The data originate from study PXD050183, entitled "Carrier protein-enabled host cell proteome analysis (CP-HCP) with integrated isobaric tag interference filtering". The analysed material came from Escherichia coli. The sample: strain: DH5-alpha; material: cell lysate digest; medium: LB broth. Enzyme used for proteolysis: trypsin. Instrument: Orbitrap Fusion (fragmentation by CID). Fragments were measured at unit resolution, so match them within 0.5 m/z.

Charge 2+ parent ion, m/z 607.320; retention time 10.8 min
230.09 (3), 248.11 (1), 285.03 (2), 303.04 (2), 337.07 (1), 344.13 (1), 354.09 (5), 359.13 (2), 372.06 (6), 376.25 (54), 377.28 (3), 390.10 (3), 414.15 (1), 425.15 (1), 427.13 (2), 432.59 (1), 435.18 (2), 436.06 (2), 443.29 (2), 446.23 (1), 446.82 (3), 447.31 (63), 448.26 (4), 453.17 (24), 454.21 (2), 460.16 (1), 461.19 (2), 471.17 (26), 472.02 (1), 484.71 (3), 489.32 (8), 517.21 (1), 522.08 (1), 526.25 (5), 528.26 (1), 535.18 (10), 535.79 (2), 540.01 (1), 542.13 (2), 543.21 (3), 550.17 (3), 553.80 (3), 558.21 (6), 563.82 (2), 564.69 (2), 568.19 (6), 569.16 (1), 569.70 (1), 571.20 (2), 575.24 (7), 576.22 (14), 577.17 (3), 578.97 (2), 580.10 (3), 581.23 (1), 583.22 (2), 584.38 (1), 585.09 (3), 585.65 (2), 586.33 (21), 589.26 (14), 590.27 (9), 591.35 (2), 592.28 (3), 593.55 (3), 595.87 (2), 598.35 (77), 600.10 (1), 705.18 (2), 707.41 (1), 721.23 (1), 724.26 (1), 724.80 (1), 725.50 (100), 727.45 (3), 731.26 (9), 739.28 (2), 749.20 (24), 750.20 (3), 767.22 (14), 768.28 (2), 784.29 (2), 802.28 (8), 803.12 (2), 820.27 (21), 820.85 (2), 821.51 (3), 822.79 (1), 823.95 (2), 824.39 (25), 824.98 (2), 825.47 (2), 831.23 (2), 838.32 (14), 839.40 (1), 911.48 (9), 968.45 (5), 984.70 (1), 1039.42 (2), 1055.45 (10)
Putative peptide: SGTGSVDYAK(+229.16) (99%)
Molecular formula: C49[13C]4H85N12[15N]O19
Theoretical neutral mass: 1212.6189 Da
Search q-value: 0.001
Protein match: Glutamine-binding periplasmic protein (glnH, P0AEQ5)
Observed mass: 1212.625 Da
Annotation: 376.25 = y1 +K(+229.16) | 447.31 = y2 +A | 725.50 = y4 +DY | 824.39 = y5 +V | 911.48 = y6 +S | 968.45 = y7 +G | 484.71 = y7++ | 535.18 = y8++ +T | 390.10 = b5 | 489.32 = b6 +V | 767.22 = b8 +DY | 838.32 = b9 +A | 359.13 = y1-NH3 | 592.28 = y3-H2O | 285.03 = b4-H2O | 372.06 = b5-H2O | 471.17 = b6-H2O | 586.33 = b7-H2O | 749.20 = b8-H2O | 820.27 = b9-H2O | 461.19 = a6 | 576.22 = a7 | 598.35 = prec-H2O++ | 377.28 = y1 13C | 448.26 = y2 13C | 472.02 = b6-H2O 13C | 750.20 = b8-H2O 13C | 768.28 = b8 13C | 839.40 = b9 13C